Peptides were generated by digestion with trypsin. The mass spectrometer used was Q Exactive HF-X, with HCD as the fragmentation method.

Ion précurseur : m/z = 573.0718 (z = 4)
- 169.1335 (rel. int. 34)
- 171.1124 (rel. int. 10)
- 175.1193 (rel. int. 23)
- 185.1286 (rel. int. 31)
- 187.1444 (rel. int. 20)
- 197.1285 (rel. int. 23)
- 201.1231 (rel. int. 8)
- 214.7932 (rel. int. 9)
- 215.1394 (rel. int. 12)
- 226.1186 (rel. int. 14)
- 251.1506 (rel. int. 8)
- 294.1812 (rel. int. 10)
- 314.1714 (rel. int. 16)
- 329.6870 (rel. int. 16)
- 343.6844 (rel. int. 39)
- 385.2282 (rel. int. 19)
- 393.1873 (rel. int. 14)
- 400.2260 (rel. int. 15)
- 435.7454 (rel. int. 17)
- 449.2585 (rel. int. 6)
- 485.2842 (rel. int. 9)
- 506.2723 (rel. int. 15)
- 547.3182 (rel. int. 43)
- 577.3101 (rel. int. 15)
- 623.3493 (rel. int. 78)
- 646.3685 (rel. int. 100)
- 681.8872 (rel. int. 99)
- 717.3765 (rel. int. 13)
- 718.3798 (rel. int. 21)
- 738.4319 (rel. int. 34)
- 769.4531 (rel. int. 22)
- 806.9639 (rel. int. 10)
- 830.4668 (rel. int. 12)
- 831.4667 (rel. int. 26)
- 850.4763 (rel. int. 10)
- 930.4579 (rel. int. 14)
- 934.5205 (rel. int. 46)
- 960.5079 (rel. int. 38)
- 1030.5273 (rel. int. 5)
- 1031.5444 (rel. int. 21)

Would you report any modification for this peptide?
None to report.

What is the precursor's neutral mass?
2288.258 Da. Working: subtract the proton mass 1.00728 from the m/z, then multiply by 4.

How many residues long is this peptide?
The peptide is 22 residues long.

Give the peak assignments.
175.1193 → y1
769.4531 → y6
385.2282 → y6^2
449.2585 → y7^2
547.3182 → y9^2
646.3685 → y11^2
681.8872 → y12^2
738.4319 → y13^2
806.9639 → y14^2
850.4763 → y15^2
934.5205 → y17^2
623.3493 → y17^3
226.1186 → b3
169.1335 → int PV-28
185.1286 → int IA
197.1285 → int PV
251.1506 → int HI
294.1812 → int PPV
393.1873 → int PASH
506.2723 → int PASHI
577.3101 → int PASHIA

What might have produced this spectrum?
#1 AGPPVPASHIAPTPVQPPMIRR: 0.99

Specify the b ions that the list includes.
b3.

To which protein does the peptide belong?
AT-rich interactive domain-containing protein 1A (Arid1a, A2BH40), residues 1617 to 1638.

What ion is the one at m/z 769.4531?
Peak m/z 769.4531 -> y6: the last 6 residues (PPMIRR), charge 1+.